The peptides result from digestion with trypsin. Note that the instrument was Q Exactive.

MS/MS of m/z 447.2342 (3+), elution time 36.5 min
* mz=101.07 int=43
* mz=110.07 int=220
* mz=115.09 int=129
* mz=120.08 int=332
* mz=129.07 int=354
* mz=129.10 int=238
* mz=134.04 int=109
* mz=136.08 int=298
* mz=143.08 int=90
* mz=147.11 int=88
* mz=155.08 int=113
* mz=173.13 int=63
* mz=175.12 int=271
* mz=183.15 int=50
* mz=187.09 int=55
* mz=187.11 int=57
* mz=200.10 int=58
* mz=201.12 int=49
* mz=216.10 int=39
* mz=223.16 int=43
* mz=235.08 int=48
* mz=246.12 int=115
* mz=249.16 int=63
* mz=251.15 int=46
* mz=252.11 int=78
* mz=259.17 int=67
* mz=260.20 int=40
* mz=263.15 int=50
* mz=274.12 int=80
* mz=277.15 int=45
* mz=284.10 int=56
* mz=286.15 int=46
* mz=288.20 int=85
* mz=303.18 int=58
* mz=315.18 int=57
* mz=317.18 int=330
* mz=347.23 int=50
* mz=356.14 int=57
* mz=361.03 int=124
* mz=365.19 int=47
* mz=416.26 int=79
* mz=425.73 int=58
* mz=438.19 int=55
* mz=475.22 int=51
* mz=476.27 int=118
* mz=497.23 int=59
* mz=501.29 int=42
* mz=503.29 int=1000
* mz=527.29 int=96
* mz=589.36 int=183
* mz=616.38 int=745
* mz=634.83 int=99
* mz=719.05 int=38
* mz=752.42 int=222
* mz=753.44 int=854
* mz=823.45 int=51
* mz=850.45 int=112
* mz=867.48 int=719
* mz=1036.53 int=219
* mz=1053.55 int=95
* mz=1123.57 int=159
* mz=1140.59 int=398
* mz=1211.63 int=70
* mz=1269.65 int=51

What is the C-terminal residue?
R, that is, arginine.

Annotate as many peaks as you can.
503.29 y4 | 753.44 y6 | 616.38 y5 | 867.48 y7 | 1140.59 y9 | 129.07 b2 | 175.12 y1 | 110.07 immonium H | 1036.53 y8-NH3 | 1123.57 y9-NH3 | 246.12 internal-SW-CO | 850.45 y7-NH3 | 634.83 y11^2+ | 527.29 y8^2+ | 1053.55 y8 | 274.12 internal-SW | 416.26 y3 | 252.11 internal-NH | 1211.63 y10 | 173.13 internal-IS-CO | 425.73 y7-NH3^2+ | 200.10 b3 | 303.18 y2 | 438.19 internal-WNH | 201.12 internal-IS | 365.19 internal-NHI | 251.15 internal-HI | 286.15 y2-NH3 | 223.16 internal-HI-CO | 216.10 internal-GAS

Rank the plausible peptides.
* AGASWNHISIQR 99%
Probable second peptide in the scan: AAYLESIK/2 at m/z 447.75, with 143.08 b2 | 147.11 y1 | 260.20 y2 | 347.23 y3 | 476.27 y4 | 589.36 y5 | 752.42 y6 | 823.45 y7